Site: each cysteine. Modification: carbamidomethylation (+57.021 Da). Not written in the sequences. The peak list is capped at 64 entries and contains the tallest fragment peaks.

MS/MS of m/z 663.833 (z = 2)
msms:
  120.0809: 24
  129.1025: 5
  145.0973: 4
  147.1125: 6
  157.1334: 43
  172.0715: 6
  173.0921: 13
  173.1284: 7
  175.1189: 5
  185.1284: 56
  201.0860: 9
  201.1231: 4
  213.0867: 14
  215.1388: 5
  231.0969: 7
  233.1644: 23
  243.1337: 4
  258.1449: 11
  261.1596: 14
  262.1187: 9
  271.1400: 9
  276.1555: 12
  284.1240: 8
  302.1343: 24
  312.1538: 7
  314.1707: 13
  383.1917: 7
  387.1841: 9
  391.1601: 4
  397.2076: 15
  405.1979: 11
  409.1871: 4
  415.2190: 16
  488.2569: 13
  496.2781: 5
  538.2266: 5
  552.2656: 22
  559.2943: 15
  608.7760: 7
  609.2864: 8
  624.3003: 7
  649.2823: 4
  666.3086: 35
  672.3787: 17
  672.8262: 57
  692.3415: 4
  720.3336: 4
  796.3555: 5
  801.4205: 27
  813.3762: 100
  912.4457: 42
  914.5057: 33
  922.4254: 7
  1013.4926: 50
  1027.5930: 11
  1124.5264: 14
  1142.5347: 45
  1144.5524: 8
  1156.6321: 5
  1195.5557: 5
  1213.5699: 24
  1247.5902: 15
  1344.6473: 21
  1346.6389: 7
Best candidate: LAETVFNFQ(deam)EK, 0.99
Matched intensity: 66%
Organism: Homo sapiens
Order taken from the database: none
Labelled peaks: 147.1125: y1; 276.1555: y2; 405.1979: y3; 552.2656: y4; 666.3086: y5; 813.3762: y6; 912.4457: y7; 1013.4926: y8; 1142.5347: y9; 1213.5699: y10; 185.1284: b2; 314.1707: b3; 415.2190: b4; 129.1025: y1-H2O; 258.1449: y2-H2O; 387.1841: y3-H2O; 649.2823: y5-NH3; 796.3555: y6-NH3; 1124.5264: y9-H2O; 1195.5557: y10-H2O; 397.2076: b4-H2O; 496.2781: b5-H2O; 157.1334: a2; 173.0921: AE-CO internal; 173.1284: TV-CO internal; 201.0860: AE internal; 201.1231: TV internal; 213.0867: ET-H2O internal; 231.0969: ET internal; 262.1187: FN internal; 284.1240: AET-H2O internal; 302.1343: AET internal; 391.1601: NFQ(deam) internal; 409.1871: FNF internal; 538.2266: FNFQ(deam) internal; 120.0809: immonium F

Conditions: Species sampled: Homo sapiens. Protease used: trypsin. Fragmentation: HCD.